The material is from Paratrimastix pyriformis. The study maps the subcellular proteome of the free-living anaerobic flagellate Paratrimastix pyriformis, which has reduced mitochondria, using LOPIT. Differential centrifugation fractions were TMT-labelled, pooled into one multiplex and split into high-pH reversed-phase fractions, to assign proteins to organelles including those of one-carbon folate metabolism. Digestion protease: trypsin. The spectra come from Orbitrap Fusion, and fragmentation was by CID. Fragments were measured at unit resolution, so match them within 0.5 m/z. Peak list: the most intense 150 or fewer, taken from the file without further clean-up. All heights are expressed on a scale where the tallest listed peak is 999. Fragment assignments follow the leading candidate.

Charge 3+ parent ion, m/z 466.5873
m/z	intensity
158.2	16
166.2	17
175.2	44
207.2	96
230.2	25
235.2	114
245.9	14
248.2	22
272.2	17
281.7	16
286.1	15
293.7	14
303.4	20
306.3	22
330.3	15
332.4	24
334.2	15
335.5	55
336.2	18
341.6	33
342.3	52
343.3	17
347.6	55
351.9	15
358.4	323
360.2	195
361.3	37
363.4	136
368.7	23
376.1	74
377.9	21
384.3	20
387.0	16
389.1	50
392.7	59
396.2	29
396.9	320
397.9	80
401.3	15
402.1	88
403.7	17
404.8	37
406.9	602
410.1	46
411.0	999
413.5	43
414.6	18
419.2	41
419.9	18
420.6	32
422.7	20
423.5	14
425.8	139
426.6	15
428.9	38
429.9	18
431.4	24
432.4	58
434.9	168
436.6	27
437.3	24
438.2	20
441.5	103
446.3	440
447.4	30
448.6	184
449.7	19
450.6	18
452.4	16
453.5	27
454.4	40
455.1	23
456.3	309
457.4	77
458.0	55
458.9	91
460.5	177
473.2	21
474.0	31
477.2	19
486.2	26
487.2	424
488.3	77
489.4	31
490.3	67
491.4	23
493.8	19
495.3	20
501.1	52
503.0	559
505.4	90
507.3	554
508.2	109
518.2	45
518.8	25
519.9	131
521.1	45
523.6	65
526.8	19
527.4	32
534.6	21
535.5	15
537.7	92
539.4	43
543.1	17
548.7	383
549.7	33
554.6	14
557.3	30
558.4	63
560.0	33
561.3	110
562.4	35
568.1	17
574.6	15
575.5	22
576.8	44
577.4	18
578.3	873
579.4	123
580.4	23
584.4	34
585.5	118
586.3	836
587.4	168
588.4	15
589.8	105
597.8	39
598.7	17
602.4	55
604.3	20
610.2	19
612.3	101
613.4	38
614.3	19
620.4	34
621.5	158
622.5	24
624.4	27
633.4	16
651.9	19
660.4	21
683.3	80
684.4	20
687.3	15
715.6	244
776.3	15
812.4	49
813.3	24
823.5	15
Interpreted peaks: [(175.2, "y1 +R"), (360.2, "y4 +GGA"), (507.3, "y5 +F"), (578.3, "y6 +A"), (358.4, "y7^2+ +H"), (812.4, "y8 +P"), (406.9, "y8^2+"), (456.3, "y9^2+ +V"), (487.2, "b3 +[TMT6plex]-GAE"), (586.3, "b4 +V"), (683.3, "b5 +P"), (411.0, "b6^2+ +H"), (446.3, "b7^2+ +A"), (519.9, "b8^2+ +F"), (548.7, "b9^2+ +G"), (612.3, "b11^2+ +GA"), (561.3, "y6-17"), (361.3, "y4 M+1"), (488.3, "b3 M+1"), (508.2, "y5 M+1"), (562.4, "y6-17 M+1"), (579.4, "y6 M+1"), (587.4, "b4 M+1"), (684.4, "b5 M+1"), (813.3, "y8 M+1")]
Top hit: [TMT6plex]-GAEVPHAFGGAR
Posterior probability: 99%
Mods: a TMT 6/10/11-plex tag on the N-terminus | Chemical formula: C59[13C]4H97N18[15N]O17 | Bonds covered: 8 of 11 | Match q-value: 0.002 | Taxon: Paratrimastix pyriformis | Stretches of unproven order: G1-E3, G10-A11